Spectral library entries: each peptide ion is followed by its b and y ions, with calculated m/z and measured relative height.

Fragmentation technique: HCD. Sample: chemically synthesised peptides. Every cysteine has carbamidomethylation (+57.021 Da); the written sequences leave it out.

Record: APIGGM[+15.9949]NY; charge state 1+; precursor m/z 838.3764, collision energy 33
767.339: 100 = y_7
670.286: 18 = y_6
657.302: 41 = b_7
557.202: 50 = y_5
543.260: 63 = b_6
443.159: 38 = y_3
396.224: 53 = b_5
339.203: 41 = b_4
296.124: 62 = y_2
282.181: 28 = b_3
169.097: 87 = b_2

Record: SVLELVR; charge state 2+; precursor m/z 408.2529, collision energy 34
728.466: 1 = y_6
629.398: 100 = y_5
516.314: 39 = y_4
387.271: 32 = y_3
300.192: 1 = b_3
274.187: 5 = y_2
187.108: 22 = b_2
175.119: 20 = y_1

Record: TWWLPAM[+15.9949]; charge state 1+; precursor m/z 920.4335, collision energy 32
684.350: 2 = b_5
587.298: 2 = b_4
474.214: 28 = b_3
447.227: 13 = y_4
334.143: 100 = y_3
288.134: 58 = b_2
237.090: 19 = y_2
166.053: 21 = y_1

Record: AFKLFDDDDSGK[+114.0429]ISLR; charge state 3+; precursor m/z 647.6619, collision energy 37
1594.771: 2 = y_13
1481.687: 5 = y_12
1334.618: 12 = y_11
1219.591: 7 = y_10
1211.521: 1 = b_11
1104.564: 7 = y_9
1067.468: 3 = b_9
989.537: 13 = y_8
952.441: 2 = b_8
874.510: 29 = y_7
861.936: 2 = y_14++
837.414: 2 = b_7
787.478: 36 = y_6
741.347: 3 = y_12++
730.457: 19 = y_5
722.387: 3 = b_6
667.813: 1 = y_11++
610.299: 1 = y_10++
607.360: 7 = b_5
552.786: 1 = y_9++
495.272: 2 = y_8++
488.319: 100 = y_4
460.292: 25 = b_4
437.759: 3 = y_7++
394.243: 3 = y_6++
375.235: 85 = y_3
365.732: 8 = y_5++
347.208: 6 = b_3
288.203: 13 = y_2
219.113: 6 = b_2
175.119: 28 = y_1

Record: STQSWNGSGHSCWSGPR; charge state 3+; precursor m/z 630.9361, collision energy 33
1301.544: 20 = y_12
1187.501: 30 = y_11
1130.480: 11 = y_10
1043.448: 32 = y_9
986.426: 29 = y_8
851.861: 13 = y_15++
849.367: 100 = y_7
787.831: 71 = y_14++
762.335: 37 = y_6
744.315: 48 = y_13++
651.276: 76 = y_12++
602.305: 29 = y_5
594.254: 73 = y_11++
565.743: 18 = y_10++
522.227: 24 = y_9++
493.717: 27 = y_8++
416.225: 29 = y_4
329.193: 22 = y_3
317.146: 3 = b_3
272.172: 11 = y_2
189.087: 32 = b_2
175.119: 10 = y_1